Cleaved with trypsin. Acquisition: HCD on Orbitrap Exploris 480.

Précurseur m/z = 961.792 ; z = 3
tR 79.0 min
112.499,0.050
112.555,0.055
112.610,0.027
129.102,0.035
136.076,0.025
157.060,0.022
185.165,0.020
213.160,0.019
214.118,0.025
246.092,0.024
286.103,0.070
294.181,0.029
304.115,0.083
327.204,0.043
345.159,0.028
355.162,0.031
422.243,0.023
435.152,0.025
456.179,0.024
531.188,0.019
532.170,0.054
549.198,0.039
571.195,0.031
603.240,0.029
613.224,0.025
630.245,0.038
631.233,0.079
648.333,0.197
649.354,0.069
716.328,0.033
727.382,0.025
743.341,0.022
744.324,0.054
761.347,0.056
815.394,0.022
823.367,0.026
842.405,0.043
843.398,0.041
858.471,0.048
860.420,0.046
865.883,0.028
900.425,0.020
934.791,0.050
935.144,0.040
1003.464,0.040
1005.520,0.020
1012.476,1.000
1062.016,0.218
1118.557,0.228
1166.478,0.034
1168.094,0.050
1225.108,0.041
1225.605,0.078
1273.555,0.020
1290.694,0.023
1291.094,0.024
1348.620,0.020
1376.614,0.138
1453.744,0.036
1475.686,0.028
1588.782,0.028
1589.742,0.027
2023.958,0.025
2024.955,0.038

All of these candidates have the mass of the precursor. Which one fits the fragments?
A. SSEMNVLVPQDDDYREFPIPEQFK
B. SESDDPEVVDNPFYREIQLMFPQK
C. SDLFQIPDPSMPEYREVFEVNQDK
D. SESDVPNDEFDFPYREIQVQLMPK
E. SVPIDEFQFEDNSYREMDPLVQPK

A

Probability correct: 99%
Assignments: 129.102: y1-H2O | 136.076: imm. Y | 157.060: b2-H2O | 185.165: int(VL-CO) | 213.160: int(VL) | 214.118: int(NV) | 246.092: int(MN) | 286.103: b3-H2O | 294.181: y2 | 304.115: b3 | 327.204: int(NVL) | 345.159: int(MNV) | 355.162: int(PEQ) | 422.243: y3 | 435.152: b4 | 531.188: b5-H2O | 532.170: b5-NH3 | 549.198: b5 | 630.245: b6-H2O | 631.233: b6-NH3 | 648.333: y5 | 727.382: y11++ | 743.341: b7-H2O | 744.324: b7-NH3 | 761.347: b7 | 842.405: y13++ | 843.398: b8-NH3 | 858.471: y7 | 860.420: b8 | 1003.464: y16-H2O++ | 1012.476: y16++ | 1062.016: y17++ | 1118.557: y18++ | 1168.094: y19++ | 1225.108: y20++ | 1225.605: y20++ isotope | 1290.694: y10 | 1453.744: y11 | 2023.958: y16 | 2024.955: y16 isotope